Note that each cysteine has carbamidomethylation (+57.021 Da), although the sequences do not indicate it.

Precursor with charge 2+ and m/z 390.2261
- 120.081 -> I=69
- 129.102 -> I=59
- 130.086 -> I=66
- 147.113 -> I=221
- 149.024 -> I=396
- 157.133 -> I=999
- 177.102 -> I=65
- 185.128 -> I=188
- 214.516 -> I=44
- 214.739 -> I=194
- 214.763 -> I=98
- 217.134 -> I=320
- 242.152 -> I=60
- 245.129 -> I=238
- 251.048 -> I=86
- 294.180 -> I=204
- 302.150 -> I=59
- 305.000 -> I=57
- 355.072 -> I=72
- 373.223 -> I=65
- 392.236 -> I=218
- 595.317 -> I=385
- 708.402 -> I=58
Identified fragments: imm(F) = 120.081, y1-H2O = 129.102, y1-NH3 = 130.086, y1 = 147.113, a2 = 157.133, b2 = 185.128, internal FP-CO = 217.134, b3 = 242.152, internal FP = 245.129, y2 = 294.180, internal GFP = 302.150, y3-H2O = 373.223, y5 = 595.317, y6 = 708.402
Suggested sequence: ALGFPFK (confidence 99%)
Theoretical neutral mass: 778.4378 Da
Error: -0.1 ppm
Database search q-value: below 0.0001
Protein: Large ribosomal subunit protein uL5 (rplE, P9WH83)
Taxon: Mycobacterium tuberculosis
Stretches of unproven order: F4-P5

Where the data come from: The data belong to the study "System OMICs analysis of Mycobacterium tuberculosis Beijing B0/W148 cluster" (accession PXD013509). Biological source: Mycobacterium tuberculosis. Proteogenomic and multi-omics characterisation of Mycobacterium tuberculosis strain RUS_B0, a representative of the Beijing B0/W148 cluster, compared with reference strain H37Rv. Label-free proteomics of cultured cells was combined with genome and RNA-seq data to find expression differences, correct gene start sites and identify new genes; the H37Rv proteome came from a separate dataset. Sample conditions: material: cells; medium: Middlebrook 7H9 with OADC; extract: whole-cell lysate, in-gel trypsin digest. The sample was digested using trypsin. Analysis was carried out on Q Exactive.